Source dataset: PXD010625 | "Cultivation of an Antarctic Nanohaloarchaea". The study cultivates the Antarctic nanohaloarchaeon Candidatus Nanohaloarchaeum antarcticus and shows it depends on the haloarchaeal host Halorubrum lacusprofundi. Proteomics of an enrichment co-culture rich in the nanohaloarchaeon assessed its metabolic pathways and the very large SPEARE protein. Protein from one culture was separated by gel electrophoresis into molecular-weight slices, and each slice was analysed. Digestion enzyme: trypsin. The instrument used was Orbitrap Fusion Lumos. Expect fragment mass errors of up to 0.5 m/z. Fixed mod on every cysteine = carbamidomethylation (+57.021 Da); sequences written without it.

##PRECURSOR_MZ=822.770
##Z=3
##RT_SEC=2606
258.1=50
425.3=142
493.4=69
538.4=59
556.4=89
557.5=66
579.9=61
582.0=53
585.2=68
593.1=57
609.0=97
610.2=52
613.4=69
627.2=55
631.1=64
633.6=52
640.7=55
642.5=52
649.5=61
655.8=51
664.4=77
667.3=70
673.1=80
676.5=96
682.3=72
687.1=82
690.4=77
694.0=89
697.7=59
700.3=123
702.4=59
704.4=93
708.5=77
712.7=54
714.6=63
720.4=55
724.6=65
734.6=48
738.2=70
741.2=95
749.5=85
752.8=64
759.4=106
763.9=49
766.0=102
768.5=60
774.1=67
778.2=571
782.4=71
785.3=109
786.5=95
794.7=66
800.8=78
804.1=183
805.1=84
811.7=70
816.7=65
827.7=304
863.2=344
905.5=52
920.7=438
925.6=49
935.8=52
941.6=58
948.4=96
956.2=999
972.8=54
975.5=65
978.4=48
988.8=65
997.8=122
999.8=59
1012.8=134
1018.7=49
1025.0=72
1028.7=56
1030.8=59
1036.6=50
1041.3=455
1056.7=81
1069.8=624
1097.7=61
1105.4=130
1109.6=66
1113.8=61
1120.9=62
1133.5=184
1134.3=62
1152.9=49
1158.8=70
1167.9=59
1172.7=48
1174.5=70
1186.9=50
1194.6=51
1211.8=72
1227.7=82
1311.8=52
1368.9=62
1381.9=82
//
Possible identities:
  EAGAGGLADAVGVAVDDLAAAELVRR - 99%
Elemental formula: C104H176N32O37
Calculated monoisotopic mass: 2465.2874 Da
Cleavages seen: 13 of 25
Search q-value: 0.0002
Neutral mass: 2465.288 Da
Residues whose order the peaks leave open: E1-A2, A14-D16, D17-R26
Identified fragments: b3 = 258.1; b6-H2O = 425.3; b7 = 556.4; b8 = 627.2; y13^2 = 700.3; y14^2 = 749.5; y15^2 = 778.2; a10 = 785.3; y16^2 = 827.7; y17^2 = 863.2; y18^2 = 920.7; y19^2 = 956.2; y20^2 = 1012.8; y21^2 = 1041.3; y22^2 = 1069.8; y23^2 = 1105.4; y10 = 1113.8; y24^2 = 1133.5